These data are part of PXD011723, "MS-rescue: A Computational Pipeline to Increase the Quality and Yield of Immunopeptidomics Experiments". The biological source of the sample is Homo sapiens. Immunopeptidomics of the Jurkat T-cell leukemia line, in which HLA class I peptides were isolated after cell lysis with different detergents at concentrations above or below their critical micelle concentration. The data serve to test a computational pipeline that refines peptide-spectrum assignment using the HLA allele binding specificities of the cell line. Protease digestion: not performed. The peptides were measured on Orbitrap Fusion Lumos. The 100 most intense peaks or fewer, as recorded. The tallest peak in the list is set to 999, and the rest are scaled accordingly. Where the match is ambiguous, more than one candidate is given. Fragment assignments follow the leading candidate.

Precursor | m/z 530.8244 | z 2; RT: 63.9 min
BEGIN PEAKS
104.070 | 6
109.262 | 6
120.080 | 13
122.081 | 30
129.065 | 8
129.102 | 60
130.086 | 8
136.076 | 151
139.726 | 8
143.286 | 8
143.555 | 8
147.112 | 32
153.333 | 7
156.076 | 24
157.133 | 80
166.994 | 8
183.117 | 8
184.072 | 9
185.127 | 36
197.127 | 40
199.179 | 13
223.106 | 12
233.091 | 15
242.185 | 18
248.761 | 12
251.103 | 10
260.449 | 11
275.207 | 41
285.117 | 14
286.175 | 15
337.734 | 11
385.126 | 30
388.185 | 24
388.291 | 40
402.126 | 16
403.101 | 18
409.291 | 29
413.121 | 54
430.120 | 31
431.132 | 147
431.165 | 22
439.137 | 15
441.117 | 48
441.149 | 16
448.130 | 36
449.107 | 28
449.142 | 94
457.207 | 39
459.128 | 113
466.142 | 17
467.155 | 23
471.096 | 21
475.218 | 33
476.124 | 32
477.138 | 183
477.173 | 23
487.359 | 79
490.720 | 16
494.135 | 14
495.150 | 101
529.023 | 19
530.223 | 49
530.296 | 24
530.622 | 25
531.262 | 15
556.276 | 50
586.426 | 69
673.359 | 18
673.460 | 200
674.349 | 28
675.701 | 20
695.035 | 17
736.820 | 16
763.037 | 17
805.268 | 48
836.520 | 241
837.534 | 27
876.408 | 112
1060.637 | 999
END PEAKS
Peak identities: 147.112 (y1 +K), 275.207 (y2 +K), 388.291 (y3 +L), 487.359 (y4 +V), 586.426 (y5 +V), 673.460 (y6 +S), 836.520 (y7 +Y), 388.185 (b3 +[Gln->pyro-Glu]-QIY), 475.218 (b4 +S), 673.359 (b6 +VV), 129.102 (y1-H2O), 130.086 (y1-NH3), 457.207 (b4-H2O), 556.276 (b5-H2O), 197.127 (a2), 1060.637 (prec), 286.175 (int(SVV)), 136.076 (Y immonium)
Candidate: [Gln->pyro-Glu]-QIYSVVLKK (confidence 99%)
Modifications: cyclisation to pyroglutamate on the N-terminus; Elemental formula: C51H85N11O13; Monoisotopic mass: 1059.6328 Da; Error: +1.3 ppm; Cleavages seen: 7 of 8; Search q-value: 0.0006; Source protein: Interferon-induced GTP-binding protein Mx2 (MX2, P20592); Taxon: Homo sapiens; Precursor neutral mass: 1059.634 Da